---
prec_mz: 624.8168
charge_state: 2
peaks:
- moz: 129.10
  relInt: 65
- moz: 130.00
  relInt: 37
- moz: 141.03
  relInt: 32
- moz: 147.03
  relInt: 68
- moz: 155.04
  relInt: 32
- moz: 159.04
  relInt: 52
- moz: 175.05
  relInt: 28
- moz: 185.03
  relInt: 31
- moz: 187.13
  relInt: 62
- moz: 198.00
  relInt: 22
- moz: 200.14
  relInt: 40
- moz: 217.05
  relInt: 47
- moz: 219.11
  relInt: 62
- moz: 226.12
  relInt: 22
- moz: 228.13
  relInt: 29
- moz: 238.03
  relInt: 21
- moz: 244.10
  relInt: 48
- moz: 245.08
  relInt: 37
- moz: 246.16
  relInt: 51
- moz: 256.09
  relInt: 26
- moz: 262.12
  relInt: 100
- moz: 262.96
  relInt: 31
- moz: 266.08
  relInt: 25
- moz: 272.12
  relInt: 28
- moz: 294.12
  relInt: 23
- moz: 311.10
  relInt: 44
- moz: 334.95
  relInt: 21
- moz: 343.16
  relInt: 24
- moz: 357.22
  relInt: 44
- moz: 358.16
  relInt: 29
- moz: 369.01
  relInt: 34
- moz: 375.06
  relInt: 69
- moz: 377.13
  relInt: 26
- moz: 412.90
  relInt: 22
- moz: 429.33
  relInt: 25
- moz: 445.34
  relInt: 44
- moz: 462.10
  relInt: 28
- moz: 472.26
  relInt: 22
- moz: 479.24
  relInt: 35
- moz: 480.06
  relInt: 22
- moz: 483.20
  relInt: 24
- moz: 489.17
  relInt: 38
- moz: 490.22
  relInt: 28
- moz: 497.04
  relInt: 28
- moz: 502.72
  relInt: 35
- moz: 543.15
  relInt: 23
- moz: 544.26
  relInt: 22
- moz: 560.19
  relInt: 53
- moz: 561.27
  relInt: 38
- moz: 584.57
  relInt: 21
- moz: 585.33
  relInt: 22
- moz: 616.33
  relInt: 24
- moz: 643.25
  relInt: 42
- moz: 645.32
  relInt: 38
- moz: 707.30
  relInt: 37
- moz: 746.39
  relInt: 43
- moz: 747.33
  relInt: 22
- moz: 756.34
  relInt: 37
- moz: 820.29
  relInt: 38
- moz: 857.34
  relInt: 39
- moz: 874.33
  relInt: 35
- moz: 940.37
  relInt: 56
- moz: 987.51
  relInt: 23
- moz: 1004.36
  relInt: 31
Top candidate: M(ox)NLQTGVNEVK
Chance of being right: 99%
Mods: oxidation on M1
Molecular formula: C51H89N15O19S
Intensity explained: 28%
Cleavages seen: 6 of 10
Organism: Rattus norvegicus
Order not shown by the fragments: M1-N2, L3-Q4, G6-V7, N8-E9
Matched peaks:
129.10: y1-H2O
147.03: y1
228.13: y2-H2O
246.16: y2
262.12: b2
375.06: b3 or y3
472.26: y4-NH3
489.17: y4
643.25: b6-H2O
645.32: y6
746.39: y7
747.33: y7 M+1
874.33: y8 or b8
987.51: y9

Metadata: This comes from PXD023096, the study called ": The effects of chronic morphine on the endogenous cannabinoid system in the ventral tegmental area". The sample material stems from Rattus norvegicus. Sample conditions: strain: Sprague Dawley; material: ventral tegmental area tissue; extract: RIPA lysate, SDS-PAGE in-gel trypsin digest. The data come from Orbitrap Fusion Lumos. MS2 resolution: low (0.5 m/z tolerance).